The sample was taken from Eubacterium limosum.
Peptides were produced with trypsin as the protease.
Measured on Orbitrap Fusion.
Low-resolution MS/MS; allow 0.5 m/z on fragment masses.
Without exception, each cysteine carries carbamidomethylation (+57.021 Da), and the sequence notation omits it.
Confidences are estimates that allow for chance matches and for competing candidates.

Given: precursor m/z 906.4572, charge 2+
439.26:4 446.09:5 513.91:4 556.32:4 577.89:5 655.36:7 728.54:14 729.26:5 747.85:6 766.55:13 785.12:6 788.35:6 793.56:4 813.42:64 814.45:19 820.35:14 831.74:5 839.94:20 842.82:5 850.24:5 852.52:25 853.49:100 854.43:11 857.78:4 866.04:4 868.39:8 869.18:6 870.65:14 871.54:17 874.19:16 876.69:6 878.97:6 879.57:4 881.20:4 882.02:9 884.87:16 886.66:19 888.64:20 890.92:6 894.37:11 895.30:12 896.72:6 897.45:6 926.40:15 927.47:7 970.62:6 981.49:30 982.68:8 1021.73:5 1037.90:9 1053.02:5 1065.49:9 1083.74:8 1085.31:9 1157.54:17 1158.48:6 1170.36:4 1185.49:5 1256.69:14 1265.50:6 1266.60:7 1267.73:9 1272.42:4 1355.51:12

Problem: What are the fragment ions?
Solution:
m/z 813.42: y_6
m/z 926.40: y_7 +I
m/z 1157.54: y_10 +GSS
m/z 1256.69: y_11 +V
m/z 556.32: b_5
m/z 655.36: b_6 +V
m/z 886.66: b_9 +GSS
m/z 868.39: b_9-H2O
m/z 981.49: b_10-H2O
m/z 1355.51: y_12 or b_13-H2O
m/z 897.45: precursor-H2O 2+
m/z 814.45: y_6 13C
m/z 927.47: y_7 13C
m/z 982.68: b_10-H2O 13C
m/z 1158.48: y_10 13C

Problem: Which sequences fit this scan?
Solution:
#1 IEDVVVGSSIPYNYEK: secure, 99%